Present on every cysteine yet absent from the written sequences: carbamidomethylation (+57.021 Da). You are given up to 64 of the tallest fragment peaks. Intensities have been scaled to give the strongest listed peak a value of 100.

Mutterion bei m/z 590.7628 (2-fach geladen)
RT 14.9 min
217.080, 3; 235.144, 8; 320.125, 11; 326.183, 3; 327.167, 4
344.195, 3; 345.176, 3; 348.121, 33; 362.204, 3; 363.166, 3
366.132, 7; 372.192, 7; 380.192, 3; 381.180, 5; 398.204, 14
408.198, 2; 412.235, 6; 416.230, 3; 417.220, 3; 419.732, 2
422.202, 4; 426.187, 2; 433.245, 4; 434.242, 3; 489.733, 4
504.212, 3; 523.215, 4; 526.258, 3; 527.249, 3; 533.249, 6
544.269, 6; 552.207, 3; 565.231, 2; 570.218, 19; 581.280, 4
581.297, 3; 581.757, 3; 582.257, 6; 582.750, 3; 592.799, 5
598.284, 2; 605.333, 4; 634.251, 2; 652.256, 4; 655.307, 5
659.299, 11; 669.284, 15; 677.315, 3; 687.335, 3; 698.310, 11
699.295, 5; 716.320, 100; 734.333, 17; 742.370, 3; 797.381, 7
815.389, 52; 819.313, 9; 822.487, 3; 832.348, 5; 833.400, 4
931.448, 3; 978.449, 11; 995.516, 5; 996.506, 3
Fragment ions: -
Rank 1: none found

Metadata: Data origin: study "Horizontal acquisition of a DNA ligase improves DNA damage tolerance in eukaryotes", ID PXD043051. The analysed material came from Adineta vaga. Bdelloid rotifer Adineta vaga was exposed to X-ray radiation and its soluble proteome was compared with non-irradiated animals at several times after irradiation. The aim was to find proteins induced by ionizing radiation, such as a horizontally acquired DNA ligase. The sample: material: whole animal soluble protein extract. The sample was digested using trypsin. The instrument in this experiment was timsTOF Pro.